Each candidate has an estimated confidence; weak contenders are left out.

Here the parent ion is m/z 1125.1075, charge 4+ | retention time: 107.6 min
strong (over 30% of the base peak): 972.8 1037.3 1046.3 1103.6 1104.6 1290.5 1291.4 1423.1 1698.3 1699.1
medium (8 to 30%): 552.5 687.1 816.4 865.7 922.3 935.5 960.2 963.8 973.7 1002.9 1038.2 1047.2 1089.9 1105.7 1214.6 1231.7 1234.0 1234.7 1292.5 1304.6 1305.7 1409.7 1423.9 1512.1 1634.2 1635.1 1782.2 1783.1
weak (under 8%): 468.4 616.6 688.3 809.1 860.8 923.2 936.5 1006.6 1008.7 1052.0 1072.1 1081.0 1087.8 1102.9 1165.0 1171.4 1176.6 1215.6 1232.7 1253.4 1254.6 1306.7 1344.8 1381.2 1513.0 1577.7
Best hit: [TMTpro]-K[TMTpro]LGSNTYPFLLTFPDYLPC[Carbamidomethyl]SVMLQPAPQDSGK[TMTpro], strong, 90%
Calculated monoisotopic mass: 4496.3946 Da | Share of listed intensity explained: 55% | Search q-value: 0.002 | Source protein: S-arrestin (SAG, P10523) | Organism: Homo sapiens | Measured neutral mass: 4496.401 Da
Peaks accounted for: 1290.5: b17(2+), 1103.6: y8, 1046.3: b13(2+), 1104.6: y8 isotope, 972.8: b12(2+), 1698.3: b24(2+), 922.3: b11(2+), 552.5: y8(2+), 1234.0: b16(2+), 935.5: y6, 865.7: b10(2+), 960.2: y15(2+), 1409.7: b19-H2O(2+), 687.1: b7(2+), 1231.7: y9, 1634.2: b23(2+), 1512.1: b21(2+), 1782.2: b26(2+), 1214.6: y9-NH3, 809.1: b9(2+), 1577.7: b22(2+), 616.6: y9(2+), 468.4: y6(2+), 1232.7: y9 isotope, 936.5: y6 isotope, 1006.6: y7, 1344.8: y10, 1215.6: y9-NH3 isotope

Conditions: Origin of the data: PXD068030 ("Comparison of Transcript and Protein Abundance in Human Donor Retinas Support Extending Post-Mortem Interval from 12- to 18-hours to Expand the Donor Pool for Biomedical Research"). This one is from Homo sapiens. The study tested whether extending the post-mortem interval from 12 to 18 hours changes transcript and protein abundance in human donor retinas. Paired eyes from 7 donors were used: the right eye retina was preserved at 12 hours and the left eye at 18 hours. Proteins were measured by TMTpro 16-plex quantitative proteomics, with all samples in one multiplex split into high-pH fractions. Experimental condition: material: retina (macular punch inferior to fovea); mixed in multiplex: post-mortem interval 12 h and 18 h, 7 donors; fraction: high pH fraction 40% acetonitrile. Enzyme: trypsin. The instrument was Orbitrap Eclipse, and the fragmentation method was CID. Fragment tolerance: 0.5 m/z.